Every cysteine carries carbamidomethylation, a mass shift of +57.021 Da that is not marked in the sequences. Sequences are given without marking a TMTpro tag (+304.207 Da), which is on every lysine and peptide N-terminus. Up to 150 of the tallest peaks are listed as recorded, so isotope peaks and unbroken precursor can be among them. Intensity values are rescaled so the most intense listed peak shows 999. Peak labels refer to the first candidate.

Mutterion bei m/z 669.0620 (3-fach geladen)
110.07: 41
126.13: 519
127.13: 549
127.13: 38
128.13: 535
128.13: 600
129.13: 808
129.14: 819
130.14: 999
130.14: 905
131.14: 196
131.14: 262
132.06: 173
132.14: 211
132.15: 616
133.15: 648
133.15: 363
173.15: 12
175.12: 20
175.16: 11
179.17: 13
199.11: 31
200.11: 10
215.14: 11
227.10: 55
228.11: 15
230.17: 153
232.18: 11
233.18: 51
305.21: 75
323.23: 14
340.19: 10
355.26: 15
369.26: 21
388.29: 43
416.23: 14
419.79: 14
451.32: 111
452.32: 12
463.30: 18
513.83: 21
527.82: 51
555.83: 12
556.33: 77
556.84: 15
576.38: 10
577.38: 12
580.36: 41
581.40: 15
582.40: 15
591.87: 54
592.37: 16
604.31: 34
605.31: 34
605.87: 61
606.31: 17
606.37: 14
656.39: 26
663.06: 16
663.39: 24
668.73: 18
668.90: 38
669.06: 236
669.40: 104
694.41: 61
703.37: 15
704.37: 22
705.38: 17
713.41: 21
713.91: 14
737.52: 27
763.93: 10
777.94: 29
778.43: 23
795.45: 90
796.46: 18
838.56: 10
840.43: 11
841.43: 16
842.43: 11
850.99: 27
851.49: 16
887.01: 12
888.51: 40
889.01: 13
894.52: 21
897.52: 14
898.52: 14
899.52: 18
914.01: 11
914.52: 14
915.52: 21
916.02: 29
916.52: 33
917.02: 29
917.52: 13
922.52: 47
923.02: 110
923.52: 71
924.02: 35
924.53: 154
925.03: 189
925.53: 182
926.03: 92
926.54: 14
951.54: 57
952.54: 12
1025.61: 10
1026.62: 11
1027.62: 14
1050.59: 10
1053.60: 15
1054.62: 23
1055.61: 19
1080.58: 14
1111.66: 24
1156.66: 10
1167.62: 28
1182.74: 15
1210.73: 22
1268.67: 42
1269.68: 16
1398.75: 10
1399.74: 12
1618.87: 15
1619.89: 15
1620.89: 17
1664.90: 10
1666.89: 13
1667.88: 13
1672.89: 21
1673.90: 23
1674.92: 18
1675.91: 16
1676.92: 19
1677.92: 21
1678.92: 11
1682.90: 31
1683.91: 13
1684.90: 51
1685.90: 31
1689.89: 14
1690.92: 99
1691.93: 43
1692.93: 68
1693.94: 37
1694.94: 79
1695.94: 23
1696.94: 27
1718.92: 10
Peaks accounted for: {"451.32": "y1 +K", "580.36": "y2 +E", "694.41": "y3 +N", "795.45": "y4 +T", "894.52": "y5 +V", "951.54": "y6 +G", "1080.58": "y7 +E", "1167.62": "y8 +S", "1268.67": "y9 +T", "737.52": "b1 +K", "369.26": "b1^2+", "838.56": "b2 +T", "419.79": "b2^2+", "463.30": "b3^2+ +S", "527.82": "b4^2+ +E", "1111.66": "b5 +G", "556.33": "b5^2+", "1210.73": "b6 +V", "605.87": "b6^2+", "656.39": "b7^2+ +T", "713.41": "b8^2+ +N", "777.94": "b9^2+ +E", "1182.74": "a6", "663.06": "precursor-18^3+", "663.39": "precursor-17^3+", "669.06": "precursor^3+", "305.21": "tag ion", "126.13": "reporter", "127.13": "reporter", "127.13": "reporter", "128.13": "reporter", "128.13": "reporter", "129.13": "reporter", "129.14": "reporter", "130.14": "reporter", "130.14": "reporter", "131.14": "reporter", "131.14": "reporter", "132.14": "reporter", "132.15": "reporter", "133.15": "reporter", "133.15": "reporter", "452.32": "y1 iso1", "556.84": "b5^2+ iso1", "606.37": "b6^2+ iso1", "669.40": "precursor^3+ iso1", "713.91": "b8^2+ iso1", "778.43": "b9^2+ iso1", "796.46": "y4 iso1", "952.54": "y6 iso1", "1269.68": "y9 iso1"}
Rank 1: KTSEGVTNEK (confidence 99%)
PTMs: only the fixed ones | Calculated monoisotopic mass: 2004.1673 Da | Share of listed intensity explained: 75% | Bonds covered: 9 of 9 | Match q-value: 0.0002 | Protein match: Peptidyl-prolyl cis-trans isomerase FKBP5 (FKBP5, Q13451) | Position in protein: 432-441

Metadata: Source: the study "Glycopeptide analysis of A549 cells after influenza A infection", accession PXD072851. Conditions of this sample: organism: Homo sapiens; influenza A virus; strain: A549; material: cells; fraction: F14. The digestion used trypsin. Peptides were fragmented with HCD.